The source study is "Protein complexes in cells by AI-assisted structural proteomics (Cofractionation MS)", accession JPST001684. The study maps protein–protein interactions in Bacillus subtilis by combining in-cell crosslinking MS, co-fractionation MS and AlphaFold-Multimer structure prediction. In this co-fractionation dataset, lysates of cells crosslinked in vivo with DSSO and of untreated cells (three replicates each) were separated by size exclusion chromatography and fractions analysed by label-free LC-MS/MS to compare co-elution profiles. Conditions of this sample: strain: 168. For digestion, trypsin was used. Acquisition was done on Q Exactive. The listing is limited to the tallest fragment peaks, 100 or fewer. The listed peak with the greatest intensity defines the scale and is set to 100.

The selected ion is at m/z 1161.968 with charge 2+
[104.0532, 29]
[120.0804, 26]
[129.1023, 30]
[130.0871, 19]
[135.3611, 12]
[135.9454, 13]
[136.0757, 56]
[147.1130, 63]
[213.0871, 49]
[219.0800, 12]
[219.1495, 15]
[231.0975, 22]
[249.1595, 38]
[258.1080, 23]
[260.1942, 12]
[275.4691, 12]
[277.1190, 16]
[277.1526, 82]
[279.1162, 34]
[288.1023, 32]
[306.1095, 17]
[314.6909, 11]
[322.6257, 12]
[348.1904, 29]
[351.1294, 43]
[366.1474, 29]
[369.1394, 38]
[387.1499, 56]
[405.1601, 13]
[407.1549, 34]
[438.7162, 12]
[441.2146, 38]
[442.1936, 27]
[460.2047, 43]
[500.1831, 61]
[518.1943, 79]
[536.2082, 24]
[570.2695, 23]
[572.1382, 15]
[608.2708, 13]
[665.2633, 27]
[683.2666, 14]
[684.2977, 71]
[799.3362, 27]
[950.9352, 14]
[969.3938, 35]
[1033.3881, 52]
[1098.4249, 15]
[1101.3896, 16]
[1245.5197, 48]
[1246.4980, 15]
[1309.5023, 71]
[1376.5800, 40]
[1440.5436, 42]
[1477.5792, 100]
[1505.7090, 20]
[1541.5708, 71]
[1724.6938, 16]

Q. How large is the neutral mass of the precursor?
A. The neutral mass is 2321.921 Da, from (m/z − 1.00728) × 2.

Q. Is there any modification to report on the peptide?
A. Yes, the peptide carries oxidation on M13.

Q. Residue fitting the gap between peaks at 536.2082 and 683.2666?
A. Observed 147.0584, residue mass 147.0684, matched to phenylalanine (F).

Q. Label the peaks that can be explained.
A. y1 147.1130 | y3 441.2146 | y4 570.2695 | y5 684.2977 | y6 799.3362 | y8 1033.3881 | y10 1309.5023 | y11 1440.5436 | y12 1541.5708 | b2 231.0975 | b4 405.1601 | b5 536.2082 | b6 683.2666 | y1-H2O 129.1023 | y1-NH3 130.0871 | y8-CH4SO 969.3938 | b2-H2O 213.0871 | b4-H2O 387.1499 | b5-H2O 518.1943 | b6-H2O 665.2633 | internal SM 219.0800 | internal FE 277.1190 | internal MF 279.1162 | internal SSM-H2O 288.1023 | internal SSM 306.1095 | internal FVT 348.1904 | internal SMF 366.1474 | internal NEY 407.1549 | immonium M 104.0532 | immonium F 120.0804 | immonium Y 136.0757

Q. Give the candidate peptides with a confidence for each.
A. ETSSMFVTMFESM[+15.9949]DNEYMK
Conf.: 99%

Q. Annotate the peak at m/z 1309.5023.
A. m/z 1309.5023 is y10: the last 10 residues (FESMDNEYMK), charge 1+.

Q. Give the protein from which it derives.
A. Phosphoenolpyruvate-protein phosphotransferase (ptsI, P08838), residues 106 to 124.

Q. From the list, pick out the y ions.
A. y1, y3, y4, y5, y6, y8, y10, y11 and y12.

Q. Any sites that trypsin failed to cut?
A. None present.